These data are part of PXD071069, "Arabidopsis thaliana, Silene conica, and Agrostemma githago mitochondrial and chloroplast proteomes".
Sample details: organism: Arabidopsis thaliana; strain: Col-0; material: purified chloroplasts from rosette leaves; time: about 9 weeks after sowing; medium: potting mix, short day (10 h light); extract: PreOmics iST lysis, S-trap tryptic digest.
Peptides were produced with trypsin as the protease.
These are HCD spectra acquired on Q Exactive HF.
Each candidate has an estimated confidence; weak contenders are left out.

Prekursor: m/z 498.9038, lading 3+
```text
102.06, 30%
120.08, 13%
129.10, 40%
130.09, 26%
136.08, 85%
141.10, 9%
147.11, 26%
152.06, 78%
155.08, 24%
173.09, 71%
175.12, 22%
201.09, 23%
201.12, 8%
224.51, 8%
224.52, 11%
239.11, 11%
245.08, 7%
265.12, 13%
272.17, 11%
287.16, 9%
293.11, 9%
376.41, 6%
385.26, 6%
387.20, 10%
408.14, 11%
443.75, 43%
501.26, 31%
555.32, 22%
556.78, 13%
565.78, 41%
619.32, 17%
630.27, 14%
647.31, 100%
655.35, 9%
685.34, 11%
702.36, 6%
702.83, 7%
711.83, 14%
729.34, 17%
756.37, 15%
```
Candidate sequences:
* KQDEEVM(+15.99)SM(+15.99)LPR | very likely
Modified residues: oxidation on M7 and oxidation on M9 | Elemental formula: C60H103N17O23S2 | Mass error: +2.8 ppm | Cleavages seen: 6 of 11 | Neutral mass: 1493.690 Da | Stretches of unproven order: K1-E5, S8-M9
Peaks accounted for:
immonium E 102.06
b2-18^2+ 120.08
y1 175.12
y2 272.17
y3 385.26
y5-64 555.32
y5 619.32
b5 630.27
y6-64 702.36
b6 729.34